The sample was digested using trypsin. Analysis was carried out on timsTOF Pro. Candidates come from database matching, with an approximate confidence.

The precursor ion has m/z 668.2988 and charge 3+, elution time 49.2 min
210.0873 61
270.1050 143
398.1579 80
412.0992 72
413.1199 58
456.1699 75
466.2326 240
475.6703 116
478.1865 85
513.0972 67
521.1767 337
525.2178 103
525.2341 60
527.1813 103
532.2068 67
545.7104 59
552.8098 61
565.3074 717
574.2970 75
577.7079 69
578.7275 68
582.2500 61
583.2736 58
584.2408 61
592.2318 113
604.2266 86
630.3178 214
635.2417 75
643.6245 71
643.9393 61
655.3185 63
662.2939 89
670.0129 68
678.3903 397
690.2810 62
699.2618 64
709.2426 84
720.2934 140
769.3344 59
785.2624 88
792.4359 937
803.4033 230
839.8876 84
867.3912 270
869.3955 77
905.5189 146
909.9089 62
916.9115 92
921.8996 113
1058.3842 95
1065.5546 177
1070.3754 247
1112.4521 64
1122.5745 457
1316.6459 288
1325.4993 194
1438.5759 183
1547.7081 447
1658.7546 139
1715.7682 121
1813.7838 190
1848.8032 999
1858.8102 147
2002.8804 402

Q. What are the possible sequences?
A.
1. GPDGEC[+57.0215]AGHGC[+57.0215]INLVGSFR: confident

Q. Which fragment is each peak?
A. 1848.8032 -> y17, 792.4359 -> y7, 565.3074 -> y5, 1122.5745 -> y10, 1547.7081 -> y14, 2002.8804 -> parent, 678.3903 -> y6, 1316.6459 -> y12, 867.3912 -> y16²⁺, 466.2326 -> y4, 630.3178 -> y11²⁺, 1325.4993 -> b13, 1438.5759 -> b14, 1065.5546 -> y9, 905.5189 -> y8, 270.1050 -> b3, 1658.7546 -> y15-H2O, 1715.7682 -> y16-H2O, 662.2939 -> parent-H2O³⁺, 456.1699 -> b5, 769.3344 -> b15²⁺